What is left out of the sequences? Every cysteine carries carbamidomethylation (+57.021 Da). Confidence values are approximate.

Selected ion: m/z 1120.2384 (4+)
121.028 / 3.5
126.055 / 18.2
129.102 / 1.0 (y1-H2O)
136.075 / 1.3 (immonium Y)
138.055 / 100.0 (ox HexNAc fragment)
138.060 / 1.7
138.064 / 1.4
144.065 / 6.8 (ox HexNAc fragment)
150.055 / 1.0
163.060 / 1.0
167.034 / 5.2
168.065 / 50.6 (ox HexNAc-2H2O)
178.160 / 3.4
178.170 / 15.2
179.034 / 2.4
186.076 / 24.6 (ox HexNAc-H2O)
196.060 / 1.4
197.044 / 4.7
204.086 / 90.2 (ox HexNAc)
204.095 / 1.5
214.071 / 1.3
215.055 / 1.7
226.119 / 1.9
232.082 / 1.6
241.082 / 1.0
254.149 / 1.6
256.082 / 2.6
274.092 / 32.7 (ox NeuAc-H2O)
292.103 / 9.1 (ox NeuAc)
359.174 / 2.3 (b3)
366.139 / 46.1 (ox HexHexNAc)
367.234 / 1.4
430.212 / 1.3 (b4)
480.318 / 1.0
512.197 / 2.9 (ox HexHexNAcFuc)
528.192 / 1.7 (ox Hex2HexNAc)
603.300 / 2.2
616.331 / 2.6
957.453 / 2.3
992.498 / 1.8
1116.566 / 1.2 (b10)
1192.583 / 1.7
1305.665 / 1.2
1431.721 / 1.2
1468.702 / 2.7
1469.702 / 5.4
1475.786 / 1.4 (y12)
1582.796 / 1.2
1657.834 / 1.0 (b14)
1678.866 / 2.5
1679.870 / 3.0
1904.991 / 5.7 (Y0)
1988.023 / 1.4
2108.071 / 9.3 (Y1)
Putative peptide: LMNAPLYLAEWQNITK, glycosylated (about 2571 Da of glycan, composition uncertain), taking the precursor as the M+2 isotope peak
Estimated confidence: probable
Could also be: nothing close
Precursor neutral mass: 4476.924 Da

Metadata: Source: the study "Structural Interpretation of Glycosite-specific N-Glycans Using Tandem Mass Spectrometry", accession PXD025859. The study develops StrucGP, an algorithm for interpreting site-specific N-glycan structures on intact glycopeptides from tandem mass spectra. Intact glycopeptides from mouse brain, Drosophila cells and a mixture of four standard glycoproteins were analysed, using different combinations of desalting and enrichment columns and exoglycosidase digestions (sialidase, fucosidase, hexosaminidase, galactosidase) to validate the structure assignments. Recorded for this sample: organism: Mus musculus; material: brain; treatment: untreated; extract: C18 desalting, MAX then HILIC glycopeptide enrichment. The peptides come from proteins digested with trypsin. Peptides were fragmented with HCD and the spectra were recorded on Orbitrap Fusion Lumos.